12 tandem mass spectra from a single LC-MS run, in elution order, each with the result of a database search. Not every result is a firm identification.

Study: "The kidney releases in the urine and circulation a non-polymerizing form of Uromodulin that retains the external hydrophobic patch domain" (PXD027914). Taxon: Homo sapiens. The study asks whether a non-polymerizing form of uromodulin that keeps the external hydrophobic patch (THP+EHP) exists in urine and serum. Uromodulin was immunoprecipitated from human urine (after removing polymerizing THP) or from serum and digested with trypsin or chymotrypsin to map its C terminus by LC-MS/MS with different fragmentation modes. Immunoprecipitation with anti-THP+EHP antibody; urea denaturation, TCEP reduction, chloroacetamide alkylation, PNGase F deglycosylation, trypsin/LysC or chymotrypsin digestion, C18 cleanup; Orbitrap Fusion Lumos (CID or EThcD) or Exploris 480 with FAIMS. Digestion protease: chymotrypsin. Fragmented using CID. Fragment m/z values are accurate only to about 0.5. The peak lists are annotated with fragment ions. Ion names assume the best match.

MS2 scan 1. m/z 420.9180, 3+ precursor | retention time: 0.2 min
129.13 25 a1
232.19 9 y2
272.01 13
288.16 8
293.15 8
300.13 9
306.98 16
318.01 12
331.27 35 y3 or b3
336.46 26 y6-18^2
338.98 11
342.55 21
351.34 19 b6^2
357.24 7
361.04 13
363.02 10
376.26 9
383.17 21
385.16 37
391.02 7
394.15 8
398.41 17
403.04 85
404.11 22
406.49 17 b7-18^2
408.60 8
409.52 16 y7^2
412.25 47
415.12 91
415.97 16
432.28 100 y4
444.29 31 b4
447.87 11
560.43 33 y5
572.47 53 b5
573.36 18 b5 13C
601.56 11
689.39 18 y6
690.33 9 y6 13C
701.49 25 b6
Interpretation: RSSIKEKTVGR (prob. 99%)
Explained intensity: 45%
Source protein: Inter-alpha-trypsin inhibitor heavy chain H2 (ITIH2, P19823)
Residues: 129-139
Residues the ladder does not order: R1-I4, T8-V9, G10-R11

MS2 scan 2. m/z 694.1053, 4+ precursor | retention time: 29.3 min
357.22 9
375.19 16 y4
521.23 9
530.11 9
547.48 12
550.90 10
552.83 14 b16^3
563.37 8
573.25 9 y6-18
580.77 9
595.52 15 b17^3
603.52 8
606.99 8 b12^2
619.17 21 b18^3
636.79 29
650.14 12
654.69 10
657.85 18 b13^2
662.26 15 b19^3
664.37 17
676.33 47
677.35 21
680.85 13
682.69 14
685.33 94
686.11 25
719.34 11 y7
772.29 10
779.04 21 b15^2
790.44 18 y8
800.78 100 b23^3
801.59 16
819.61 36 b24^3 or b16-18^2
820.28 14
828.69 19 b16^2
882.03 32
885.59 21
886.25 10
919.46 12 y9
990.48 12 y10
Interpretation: LREGKQVGSGVTTDQVQAEAKESGPTT (prob. 90%)
Explained intensity: 43%
Residues the ladder does not order: L1-T12, D14-Q15, K21-S23, G24-T27

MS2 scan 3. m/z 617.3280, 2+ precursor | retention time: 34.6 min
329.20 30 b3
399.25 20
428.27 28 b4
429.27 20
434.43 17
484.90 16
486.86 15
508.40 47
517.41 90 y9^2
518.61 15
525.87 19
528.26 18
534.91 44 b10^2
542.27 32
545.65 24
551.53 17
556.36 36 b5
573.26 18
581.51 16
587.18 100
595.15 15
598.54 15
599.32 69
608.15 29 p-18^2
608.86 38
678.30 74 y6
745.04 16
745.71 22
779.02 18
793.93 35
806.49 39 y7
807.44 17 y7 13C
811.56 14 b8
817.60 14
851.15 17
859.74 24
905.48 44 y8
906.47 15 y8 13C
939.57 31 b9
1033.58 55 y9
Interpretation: TVQVKGPTQEF (prob. 99%)
Explained intensity: 45%
Source protein: Alpha-2-macroglobulin (A2M, P01023)
Residues: 104-114
Residues the ladder does not order: T1-V2, G6-T8

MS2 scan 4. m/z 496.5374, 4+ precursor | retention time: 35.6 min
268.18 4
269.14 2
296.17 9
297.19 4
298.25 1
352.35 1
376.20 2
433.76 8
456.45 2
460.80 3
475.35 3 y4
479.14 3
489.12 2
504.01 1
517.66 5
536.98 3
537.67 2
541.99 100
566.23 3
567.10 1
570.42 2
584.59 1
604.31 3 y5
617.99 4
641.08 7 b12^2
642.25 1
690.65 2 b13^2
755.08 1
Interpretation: TKKVPQVSTPTLVEVSRN (prob. 90%)
Explained intensity: 8%
Source protein: Albumin (ALB, P02768)
Residues: 436-453
Residues the ladder does not order: T1-L12, V15-N18

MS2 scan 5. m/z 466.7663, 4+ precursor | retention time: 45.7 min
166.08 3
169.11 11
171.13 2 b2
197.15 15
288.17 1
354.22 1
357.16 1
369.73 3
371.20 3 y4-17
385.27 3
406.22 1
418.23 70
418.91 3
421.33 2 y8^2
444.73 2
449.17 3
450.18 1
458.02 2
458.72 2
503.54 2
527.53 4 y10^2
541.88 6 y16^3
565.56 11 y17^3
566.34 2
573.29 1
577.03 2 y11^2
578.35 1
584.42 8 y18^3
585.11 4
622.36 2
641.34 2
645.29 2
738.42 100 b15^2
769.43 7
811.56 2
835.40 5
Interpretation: LGAN(+0.98)GKVAVIVSNDHAGKL (prob. 80%) or other (prob. 20%)

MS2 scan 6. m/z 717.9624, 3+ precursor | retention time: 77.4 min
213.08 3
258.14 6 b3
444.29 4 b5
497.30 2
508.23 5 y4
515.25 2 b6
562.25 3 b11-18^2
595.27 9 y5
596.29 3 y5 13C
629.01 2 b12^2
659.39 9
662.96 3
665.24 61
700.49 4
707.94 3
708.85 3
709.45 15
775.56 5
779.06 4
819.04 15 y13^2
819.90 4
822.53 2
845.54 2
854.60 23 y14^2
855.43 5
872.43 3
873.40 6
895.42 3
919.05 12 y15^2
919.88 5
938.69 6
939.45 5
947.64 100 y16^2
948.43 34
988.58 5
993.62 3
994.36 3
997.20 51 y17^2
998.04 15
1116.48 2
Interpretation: SAVGEASIC(+57.02)EDDDWSGERF and a sodium ion in place of a proton (+21.982 Da), position not fixed by the fragments (prob. 90%)
Source protein: Immunoglobulin mu heavy chain (P0DOX6)
Residues: 406-424

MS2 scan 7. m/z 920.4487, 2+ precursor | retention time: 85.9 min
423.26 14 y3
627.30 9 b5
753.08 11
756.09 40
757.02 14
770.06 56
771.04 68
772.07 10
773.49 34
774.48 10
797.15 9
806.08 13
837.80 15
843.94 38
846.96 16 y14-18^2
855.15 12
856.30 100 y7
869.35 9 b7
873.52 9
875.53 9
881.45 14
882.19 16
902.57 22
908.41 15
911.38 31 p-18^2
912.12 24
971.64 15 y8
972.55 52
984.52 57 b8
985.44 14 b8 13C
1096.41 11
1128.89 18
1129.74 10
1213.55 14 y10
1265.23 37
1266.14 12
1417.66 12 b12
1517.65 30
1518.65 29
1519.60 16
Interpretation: ELRVELEDFNGN(+0.98)RTF (prob. 80%) or other (prob. 20%)

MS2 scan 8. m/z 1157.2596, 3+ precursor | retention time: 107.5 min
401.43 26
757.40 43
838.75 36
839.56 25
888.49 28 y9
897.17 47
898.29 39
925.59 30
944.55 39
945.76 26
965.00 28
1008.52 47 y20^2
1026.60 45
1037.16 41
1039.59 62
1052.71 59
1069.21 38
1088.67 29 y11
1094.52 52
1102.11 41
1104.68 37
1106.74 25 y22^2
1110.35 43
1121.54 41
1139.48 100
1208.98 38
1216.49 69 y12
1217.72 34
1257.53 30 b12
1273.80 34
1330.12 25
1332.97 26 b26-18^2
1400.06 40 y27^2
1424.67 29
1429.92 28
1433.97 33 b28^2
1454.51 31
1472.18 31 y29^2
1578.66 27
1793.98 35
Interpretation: VTNPDGSPAYRVPVAVQGEDTVQSLTQGDGVAKL with an M+1 precursor (prob. 85%) or other (prob. 15%)
Explained intensity: 23%
Source protein: Complement C3 (C3, P01024)
Residues: 376-409
Residues the ladder does not order: V1-D5, G6-S7, P8-V12, P13-V14, A15-V22, S24-L25, T26-G28, D29-L34

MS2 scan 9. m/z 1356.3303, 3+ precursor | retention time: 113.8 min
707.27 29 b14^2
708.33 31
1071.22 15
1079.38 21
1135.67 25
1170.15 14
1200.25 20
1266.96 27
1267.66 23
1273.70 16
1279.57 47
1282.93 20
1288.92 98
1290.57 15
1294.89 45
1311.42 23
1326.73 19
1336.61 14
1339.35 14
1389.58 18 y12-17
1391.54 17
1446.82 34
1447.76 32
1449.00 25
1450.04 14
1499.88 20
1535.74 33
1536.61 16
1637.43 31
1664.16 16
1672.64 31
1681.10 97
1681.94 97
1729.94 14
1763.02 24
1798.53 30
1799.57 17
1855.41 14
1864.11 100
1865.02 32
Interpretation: KKC(+57.02)SGTEASVVAPPPVVLLPDVETPSEEDC(+57.02)MFGNGKGY with an M+2 precursor (prob. 40%) or KKC(+57.02)SGTEASVVAPPPVVLLPDVETPSEEDC(+57.02)MFGN(+0.98)GKGY with an M+1 precursor (prob. 10%) or other (prob. 50%)

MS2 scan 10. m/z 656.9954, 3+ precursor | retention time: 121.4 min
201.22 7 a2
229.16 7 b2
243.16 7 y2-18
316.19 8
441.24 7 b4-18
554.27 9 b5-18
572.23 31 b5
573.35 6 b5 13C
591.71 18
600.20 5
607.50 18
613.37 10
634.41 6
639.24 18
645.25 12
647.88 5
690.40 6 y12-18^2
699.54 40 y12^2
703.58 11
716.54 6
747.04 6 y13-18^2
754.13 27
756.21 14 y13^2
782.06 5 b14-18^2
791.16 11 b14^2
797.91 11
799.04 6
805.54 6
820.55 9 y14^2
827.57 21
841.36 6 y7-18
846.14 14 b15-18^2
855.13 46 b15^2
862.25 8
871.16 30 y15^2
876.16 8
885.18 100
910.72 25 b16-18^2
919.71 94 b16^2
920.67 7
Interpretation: N(+0.98)LTEIPEAQIHEGFQEL (prob. 85%) or other (prob. 15%)
Explained intensity: 55%
Source protein: Alpha-1-antitrypsin (SERPINA1, P01009)
Residues: 107-123
Residues the ladder does not order: N1-L2, P6-F14

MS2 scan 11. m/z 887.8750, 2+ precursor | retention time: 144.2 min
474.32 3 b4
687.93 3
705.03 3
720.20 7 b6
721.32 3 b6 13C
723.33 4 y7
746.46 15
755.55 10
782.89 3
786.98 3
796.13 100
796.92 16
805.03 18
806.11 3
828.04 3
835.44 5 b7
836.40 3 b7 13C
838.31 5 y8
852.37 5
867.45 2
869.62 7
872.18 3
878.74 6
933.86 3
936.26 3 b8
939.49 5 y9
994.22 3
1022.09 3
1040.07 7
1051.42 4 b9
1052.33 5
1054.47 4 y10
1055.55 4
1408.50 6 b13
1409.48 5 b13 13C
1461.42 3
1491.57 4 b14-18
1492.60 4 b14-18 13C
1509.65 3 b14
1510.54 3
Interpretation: TVLC(+57.02)DMDTDGGGWTVF with an M+1 precursor (prob. 90%)
Explained intensity: 23%
Residues the ladder does not order: T1-C4, D5-M6, G10-W13, V15-F16

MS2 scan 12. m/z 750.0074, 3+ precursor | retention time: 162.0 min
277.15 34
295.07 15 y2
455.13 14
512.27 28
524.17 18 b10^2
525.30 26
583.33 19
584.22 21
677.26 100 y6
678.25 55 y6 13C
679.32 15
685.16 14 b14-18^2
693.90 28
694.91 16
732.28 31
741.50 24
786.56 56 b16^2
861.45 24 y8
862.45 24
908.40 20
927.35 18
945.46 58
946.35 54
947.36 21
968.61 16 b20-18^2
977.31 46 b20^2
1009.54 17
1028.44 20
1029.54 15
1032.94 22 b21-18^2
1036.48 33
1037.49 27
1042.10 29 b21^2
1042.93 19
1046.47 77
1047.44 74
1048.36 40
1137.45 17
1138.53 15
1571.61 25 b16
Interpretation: N(+0.98)GDPADDFLTPDGALAPDAVEF (prob. 40%) or NGDPADDFLTPDGALAPDAVEF with an M+1 precursor (prob. 20%) or other (prob. 40%)